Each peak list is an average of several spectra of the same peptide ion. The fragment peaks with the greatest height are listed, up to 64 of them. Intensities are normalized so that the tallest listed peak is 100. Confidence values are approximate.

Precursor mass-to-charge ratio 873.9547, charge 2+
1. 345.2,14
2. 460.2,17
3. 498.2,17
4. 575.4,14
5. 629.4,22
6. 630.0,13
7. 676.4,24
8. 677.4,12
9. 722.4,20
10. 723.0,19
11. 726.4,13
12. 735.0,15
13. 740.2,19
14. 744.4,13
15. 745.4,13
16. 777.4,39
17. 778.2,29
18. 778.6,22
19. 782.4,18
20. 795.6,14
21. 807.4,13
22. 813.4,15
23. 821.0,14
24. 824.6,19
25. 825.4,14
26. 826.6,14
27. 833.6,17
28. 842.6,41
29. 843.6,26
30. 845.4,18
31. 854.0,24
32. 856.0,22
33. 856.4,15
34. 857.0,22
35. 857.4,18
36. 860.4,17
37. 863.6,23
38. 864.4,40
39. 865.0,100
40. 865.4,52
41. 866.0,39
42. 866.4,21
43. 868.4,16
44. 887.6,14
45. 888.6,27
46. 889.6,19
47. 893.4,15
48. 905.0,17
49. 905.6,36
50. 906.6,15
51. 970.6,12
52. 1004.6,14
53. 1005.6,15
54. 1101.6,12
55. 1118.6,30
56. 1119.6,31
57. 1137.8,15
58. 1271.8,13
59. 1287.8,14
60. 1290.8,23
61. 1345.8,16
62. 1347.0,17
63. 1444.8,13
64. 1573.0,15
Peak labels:
y3: 345.2
y4: 460.2
y5: 575.4
b6: 629.4
y6: 676.4
y6 iso1: 677.4
y14 2+: 723.0
b7-NH3: 726.4
y7: 777.4
b8-H2O: 824.6
b8: 842.6
b8 iso1: 843.6
precursor-H2O 2+: 865.0
y8: 905.6
y8 iso1: 906.6
b9: 970.6
y9: 1004.6
y10-NH3: 1101.6
y10: 1118.6
b12: 1287.8
y13: 1345.8
y13 iso1: 1347.0
y14: 1444.8
Peptide candidates:
- (ac)-LFVGGLNVQTTDDGLR [near certain, 99%]
PTMs: acetylation on the N-terminus
Elemental formula: C76H123N21O26
Monoisotopic mass: 1745.8948 Da
Share of listed intensity explained: 40%
Backbone bonds with an ion: 10 of 15
Order not fixed by the main ion series: L1-F2, G4-L6, G14-R16

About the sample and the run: Origin (species): Danio rerio. Fragmented using CID. Fragments were measured at unit resolution, so match them within 0.5 m/z.